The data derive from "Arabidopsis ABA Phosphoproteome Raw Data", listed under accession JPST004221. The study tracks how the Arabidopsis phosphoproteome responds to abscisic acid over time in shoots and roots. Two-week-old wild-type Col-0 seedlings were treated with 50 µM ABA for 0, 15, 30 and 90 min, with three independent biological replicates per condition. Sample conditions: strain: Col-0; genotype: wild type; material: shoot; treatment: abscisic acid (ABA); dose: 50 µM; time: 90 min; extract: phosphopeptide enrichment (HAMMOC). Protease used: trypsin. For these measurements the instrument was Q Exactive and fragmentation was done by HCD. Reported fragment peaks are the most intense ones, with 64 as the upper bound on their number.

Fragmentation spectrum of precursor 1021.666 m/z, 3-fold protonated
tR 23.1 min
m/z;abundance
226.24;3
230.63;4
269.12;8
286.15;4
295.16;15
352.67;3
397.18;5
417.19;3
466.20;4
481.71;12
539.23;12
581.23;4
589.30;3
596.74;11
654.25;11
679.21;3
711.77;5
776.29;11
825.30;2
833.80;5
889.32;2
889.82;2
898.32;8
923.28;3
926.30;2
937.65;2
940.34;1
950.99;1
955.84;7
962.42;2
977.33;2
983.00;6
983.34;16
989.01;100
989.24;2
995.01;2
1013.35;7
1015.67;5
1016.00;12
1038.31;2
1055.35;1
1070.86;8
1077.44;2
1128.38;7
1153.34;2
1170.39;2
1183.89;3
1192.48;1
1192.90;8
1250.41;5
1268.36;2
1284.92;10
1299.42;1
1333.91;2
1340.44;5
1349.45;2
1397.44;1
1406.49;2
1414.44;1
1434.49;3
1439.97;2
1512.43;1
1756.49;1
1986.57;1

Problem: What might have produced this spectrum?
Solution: PGNQS[Phospho]DEDDDDEDEDDDDEEDERER
Probability correct: 99%
Competing matches: none close

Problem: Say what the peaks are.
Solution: 989.01 = p-H3PO4+++, 295.16 = y4++, 481.71 = y7++, 539.23 = y8++, 1016.00 = p-NH3+++, 776.29 = y12++, 654.25 = y10++, 596.74 = y9++, 1284.92 = y21-H3PO4++, 898.32 = y14++, 269.12 = b3, 1070.86 = y17++, 1192.90 = y19++, 1013.35 = y16++, 955.84 = y15++, 1128.38 = y18++, 397.18 = b4, 1250.41 = y20++, 833.80 = y13++, 1015.67 = p-H2O+++, 711.77 = y11++, 581.23 = b6-H3PO4, 286.15 = y2-H2O, 230.63 = y3++, 466.20 = b5-H3PO4, 1434.49 = y24-H3PO4++, 589.30 = y4, 1183.89 = y19-H2O++, 417.19 = y6++, 352.67 = y5++, 679.21 = b6, 923.28 = b8, 825.30 = b8-H3PO4, 889.82 = y14-H2O++ 13C, 1333.91 = y21++, 1153.34 = b10, 1170.39 = b11-H3PO4, 1038.31 = b9, 1268.36 = b11, 962.42 = y7, 1077.44 = y8, 889.32 = y14-H2O++, 940.34 = b9-H3PO4, 1414.44 = b13-H3PO4, 1299.42 = b12-H3PO4, 1756.49 = b15, 1055.35 = b10-H3PO4, 1512.43 = b13, 1192.48 = y9

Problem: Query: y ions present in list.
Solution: y3, y4, y5, y6, y7, y8, y9, y10, y11, y12, y13, y14, y15, y16, y17, y18, y19, y20 and y21.

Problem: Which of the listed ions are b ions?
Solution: b3, b4, b6, b8, b9, b10, b11, b13 and b15.